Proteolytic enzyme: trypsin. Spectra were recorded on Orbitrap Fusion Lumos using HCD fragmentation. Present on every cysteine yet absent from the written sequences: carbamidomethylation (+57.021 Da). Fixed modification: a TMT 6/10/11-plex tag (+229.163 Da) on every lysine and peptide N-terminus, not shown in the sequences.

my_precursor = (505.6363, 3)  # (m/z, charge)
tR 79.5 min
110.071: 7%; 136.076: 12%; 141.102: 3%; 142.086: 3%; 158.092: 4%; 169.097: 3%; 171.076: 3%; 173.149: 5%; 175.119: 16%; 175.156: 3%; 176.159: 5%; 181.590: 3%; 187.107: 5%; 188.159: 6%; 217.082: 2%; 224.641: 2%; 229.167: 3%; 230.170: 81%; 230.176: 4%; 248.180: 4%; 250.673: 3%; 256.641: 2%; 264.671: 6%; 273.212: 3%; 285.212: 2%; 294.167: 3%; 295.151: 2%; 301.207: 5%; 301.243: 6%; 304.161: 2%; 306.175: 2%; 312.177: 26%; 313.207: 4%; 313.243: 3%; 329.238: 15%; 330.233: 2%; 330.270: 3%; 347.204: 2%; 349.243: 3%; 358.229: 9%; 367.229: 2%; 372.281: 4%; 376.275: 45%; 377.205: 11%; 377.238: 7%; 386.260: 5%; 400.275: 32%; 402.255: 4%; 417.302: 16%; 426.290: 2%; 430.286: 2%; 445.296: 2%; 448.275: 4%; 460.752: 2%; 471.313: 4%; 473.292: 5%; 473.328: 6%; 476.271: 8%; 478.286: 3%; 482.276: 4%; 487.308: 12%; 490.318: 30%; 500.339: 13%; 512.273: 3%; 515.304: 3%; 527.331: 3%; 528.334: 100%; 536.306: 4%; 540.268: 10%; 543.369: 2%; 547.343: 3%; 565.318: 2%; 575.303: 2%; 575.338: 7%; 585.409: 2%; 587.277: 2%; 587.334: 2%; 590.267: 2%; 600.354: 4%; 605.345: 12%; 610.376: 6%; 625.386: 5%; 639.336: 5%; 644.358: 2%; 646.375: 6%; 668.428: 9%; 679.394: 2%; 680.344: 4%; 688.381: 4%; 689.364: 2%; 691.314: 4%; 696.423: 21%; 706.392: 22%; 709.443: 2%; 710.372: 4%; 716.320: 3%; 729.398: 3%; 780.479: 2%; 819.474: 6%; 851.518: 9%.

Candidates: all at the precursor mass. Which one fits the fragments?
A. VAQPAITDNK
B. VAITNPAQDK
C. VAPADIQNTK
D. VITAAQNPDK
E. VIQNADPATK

Choice A (VAQPAITDNK). Matched b and y fragment ions: 10 for A, 3 for B, 3 for C, 3 for D and 2 for E.

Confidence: 99%
Interpreted peaks: 141.10 [int. PA-CO]; 169.10 [int. PA]; 217.08 [int. TD]; 230.17 [tag ion]; 301.24 [a1]; 329.24 [b1]; 372.28 [a2]; 376.28 [y1]; 400.28 [b2]; 473.29 [y2-NH3]; 490.32 [y2]; 500.34 [a3]; 528.33 [b3]; 587.33 [y3-H2O]; 605.35 [y3]; 625.39 [b4]; 668.43 [a5]; 679.39 [b5-NH3]; 688.38 [y4-H2O]; 689.36 [y4-NH3]; 696.42 [b5]; 706.39 [y4]; 819.47 [y5]